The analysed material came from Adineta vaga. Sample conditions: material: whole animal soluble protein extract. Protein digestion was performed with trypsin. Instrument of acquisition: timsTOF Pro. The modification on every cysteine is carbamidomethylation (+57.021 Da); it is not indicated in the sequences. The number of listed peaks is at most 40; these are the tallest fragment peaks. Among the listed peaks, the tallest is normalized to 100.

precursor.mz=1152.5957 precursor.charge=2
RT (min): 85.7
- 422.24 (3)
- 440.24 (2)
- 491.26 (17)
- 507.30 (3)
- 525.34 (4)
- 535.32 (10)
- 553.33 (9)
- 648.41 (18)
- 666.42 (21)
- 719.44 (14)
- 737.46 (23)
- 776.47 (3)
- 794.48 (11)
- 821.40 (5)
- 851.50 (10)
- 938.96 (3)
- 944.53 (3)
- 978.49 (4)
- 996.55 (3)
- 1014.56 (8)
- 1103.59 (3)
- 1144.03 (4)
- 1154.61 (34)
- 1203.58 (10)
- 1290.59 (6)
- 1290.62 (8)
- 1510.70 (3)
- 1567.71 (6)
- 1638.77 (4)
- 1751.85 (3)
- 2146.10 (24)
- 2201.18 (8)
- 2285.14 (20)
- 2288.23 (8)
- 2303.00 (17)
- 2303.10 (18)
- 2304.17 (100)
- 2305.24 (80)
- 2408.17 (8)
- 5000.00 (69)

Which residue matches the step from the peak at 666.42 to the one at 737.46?
The difference is 71.04, which corresponds to alanine (A), residue mass 71.04.

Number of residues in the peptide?
23 residues in total.

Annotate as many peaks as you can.
491.26 [y4]; 821.40 [y7 +CAV]; 1203.58 [y11]; 1290.62 [y12 +S]; 1510.70 [y14 +GY]; 1567.71 [y15 +G]; 1638.77 [y16 +A]; 1751.85 [y17 +L]; 2146.10 [y21]; 440.24 [b5]; 553.33 [b6 +L]; 666.42 [b7 +L]; 737.46 [b8 +A]; 794.48 [b9 +G]; 851.50 [b10 +G]; 1014.56 [b11 +Y]; 422.24 [b5-18]; 535.32 [b6-18]; 648.41 [b7-18]; 719.44 [b8-18]; 776.47 [b9-18]; 996.55 [b11-18]; 525.34 [a6]; 2304.17 [precursor]

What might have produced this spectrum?
SAPIALLAGGYSPEGVCAVWSAK
Confidence: firm, 99%

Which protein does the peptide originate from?
D-alanyl-D-alanine ligase-like protein (B3G438), residues 7 to 29.

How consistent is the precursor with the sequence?
Computed m/z 1152.5883, giving +6.4 ppm error.

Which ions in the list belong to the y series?
y4, y7, y11, y12, y14, y15, y16, y17 and y21.

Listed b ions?
b5, b6, b7, b8, b9, b10 and b11.